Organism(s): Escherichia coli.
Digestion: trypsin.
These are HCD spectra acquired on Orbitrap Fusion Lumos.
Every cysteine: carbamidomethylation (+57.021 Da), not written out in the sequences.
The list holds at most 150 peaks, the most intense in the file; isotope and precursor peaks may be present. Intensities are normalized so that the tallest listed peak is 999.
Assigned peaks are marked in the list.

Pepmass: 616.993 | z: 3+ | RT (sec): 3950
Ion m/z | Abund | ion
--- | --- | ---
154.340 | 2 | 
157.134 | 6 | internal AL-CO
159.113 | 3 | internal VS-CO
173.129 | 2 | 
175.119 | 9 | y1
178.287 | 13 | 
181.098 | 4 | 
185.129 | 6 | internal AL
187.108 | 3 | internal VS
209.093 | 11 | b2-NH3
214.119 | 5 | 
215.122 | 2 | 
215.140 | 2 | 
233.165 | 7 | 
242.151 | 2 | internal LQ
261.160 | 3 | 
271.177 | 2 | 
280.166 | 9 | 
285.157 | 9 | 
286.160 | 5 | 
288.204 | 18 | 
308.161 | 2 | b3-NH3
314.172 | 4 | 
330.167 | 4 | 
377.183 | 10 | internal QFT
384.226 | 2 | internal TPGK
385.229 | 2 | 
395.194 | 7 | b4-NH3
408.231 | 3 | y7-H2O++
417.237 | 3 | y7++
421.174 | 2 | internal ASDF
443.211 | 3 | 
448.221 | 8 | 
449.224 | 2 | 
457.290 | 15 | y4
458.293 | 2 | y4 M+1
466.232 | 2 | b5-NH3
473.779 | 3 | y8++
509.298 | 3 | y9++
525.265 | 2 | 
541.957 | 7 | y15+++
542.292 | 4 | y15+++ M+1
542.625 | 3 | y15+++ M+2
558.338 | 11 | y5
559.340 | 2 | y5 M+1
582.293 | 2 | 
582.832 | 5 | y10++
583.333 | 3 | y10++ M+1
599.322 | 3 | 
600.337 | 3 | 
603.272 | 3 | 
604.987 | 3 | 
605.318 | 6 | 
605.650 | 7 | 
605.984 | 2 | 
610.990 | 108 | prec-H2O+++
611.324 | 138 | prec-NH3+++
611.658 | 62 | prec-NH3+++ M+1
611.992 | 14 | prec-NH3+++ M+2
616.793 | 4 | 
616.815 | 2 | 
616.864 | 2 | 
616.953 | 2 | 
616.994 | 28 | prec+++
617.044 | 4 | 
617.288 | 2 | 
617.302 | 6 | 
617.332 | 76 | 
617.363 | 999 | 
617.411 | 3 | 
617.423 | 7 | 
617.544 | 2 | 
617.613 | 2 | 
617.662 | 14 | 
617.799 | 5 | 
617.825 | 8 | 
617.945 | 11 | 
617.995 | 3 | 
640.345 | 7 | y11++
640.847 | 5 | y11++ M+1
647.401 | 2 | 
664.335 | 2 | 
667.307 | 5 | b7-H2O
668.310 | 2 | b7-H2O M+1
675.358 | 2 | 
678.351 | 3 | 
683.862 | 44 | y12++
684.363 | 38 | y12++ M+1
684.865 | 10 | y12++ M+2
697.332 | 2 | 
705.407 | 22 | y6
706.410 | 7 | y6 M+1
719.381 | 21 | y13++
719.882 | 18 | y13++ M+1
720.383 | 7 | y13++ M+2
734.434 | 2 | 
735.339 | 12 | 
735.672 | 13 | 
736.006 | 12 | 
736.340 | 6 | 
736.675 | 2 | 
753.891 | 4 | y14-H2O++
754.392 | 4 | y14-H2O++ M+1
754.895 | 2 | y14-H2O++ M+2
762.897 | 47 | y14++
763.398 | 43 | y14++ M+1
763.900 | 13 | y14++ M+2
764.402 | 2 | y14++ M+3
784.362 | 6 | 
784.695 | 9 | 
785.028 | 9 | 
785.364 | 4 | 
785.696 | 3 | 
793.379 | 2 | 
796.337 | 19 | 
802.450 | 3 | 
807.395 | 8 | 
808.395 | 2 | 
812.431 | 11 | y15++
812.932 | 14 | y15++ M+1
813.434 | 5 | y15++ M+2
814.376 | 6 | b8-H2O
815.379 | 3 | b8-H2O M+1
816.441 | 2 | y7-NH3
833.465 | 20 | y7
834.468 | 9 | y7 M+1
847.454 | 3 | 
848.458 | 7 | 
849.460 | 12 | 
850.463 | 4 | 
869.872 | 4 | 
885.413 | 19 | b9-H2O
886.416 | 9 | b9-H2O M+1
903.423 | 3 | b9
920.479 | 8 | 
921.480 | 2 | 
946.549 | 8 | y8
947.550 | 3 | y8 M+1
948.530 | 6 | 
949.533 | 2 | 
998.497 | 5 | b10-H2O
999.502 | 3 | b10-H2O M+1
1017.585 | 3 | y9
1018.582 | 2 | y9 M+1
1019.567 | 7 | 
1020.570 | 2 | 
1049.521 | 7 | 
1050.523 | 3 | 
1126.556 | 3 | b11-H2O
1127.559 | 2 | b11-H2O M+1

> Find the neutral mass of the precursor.
1847.957 Da [(m/z − 1.00728) × 3].

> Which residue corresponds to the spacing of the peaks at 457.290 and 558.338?
Taking the difference yields 101.048, in agreement with threonine (T), residue mass 101.048.

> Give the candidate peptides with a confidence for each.
1) QPVSASDFALQFTPGKR (confidence 0.99)